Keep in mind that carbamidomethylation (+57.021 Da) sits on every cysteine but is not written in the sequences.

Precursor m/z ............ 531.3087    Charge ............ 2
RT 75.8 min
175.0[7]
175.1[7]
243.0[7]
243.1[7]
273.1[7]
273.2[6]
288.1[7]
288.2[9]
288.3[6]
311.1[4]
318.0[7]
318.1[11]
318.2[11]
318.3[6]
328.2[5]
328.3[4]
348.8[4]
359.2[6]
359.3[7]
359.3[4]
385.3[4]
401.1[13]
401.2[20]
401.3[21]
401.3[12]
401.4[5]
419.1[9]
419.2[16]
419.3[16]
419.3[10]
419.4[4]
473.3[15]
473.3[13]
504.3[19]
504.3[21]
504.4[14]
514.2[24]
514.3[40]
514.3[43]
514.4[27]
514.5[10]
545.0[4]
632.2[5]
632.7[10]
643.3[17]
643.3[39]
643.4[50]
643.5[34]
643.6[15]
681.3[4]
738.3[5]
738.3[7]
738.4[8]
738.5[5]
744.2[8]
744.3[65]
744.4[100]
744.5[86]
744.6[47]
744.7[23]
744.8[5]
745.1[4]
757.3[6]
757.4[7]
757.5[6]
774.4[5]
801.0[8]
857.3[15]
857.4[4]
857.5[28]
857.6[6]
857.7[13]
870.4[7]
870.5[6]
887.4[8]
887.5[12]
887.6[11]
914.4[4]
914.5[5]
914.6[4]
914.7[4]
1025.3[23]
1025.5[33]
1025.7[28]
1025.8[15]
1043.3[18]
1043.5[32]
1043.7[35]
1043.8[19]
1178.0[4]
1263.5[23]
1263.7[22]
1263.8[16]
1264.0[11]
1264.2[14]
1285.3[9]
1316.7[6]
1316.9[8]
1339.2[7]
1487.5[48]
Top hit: FGITLGNAIR
How sure: highly likely
Lower-ranked matches: FGITLGNALR - less likely
Mass alone cannot separate the I and L versions.
Modified residues: none | Elemental formula: C48H80N14O13 | Monoisotopic mass: 1060.6029 Da | Observed mass: 1060.603 Da
Identified fragments (best match):
m/z 175.1: y1
m/z 288.2: y2
m/z 359.3: y3
m/z 473.3: y4
m/z 643.4: y6
m/z 744.4: y7
m/z 857.5: y8
m/z 914.5: y9
m/z 318.1: b3
m/z 419.2: b4
m/z 774.4: b8
m/z 887.5: b9
m/z 401.3: b4-H2O
m/z 514.3: b5-H2O
m/z 757.4: b8-NH3
m/z 870.4: b9-NH3
m/z 504.3: a5

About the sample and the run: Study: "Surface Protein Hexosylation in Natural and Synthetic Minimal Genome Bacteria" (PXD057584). Organisms in this study: Mycoplasmoides genitalium G37 and Mycoplasma mycoides subsp. capri str. GM12. Sample conditions: strain: JCVI-Syn3A; material: membrane-enriched cell fraction; genotype: synthetic minimal genome; medium: SP4 medium with 3 mg/mL maltose; time: stationary phase; extract: trypsin/Lys-C digest, C18 cleanup. Digest: trypsin. The instrument used was LTQ Orbitrap Velos Pro. Fragment m/z values are accurate only to about 0.5.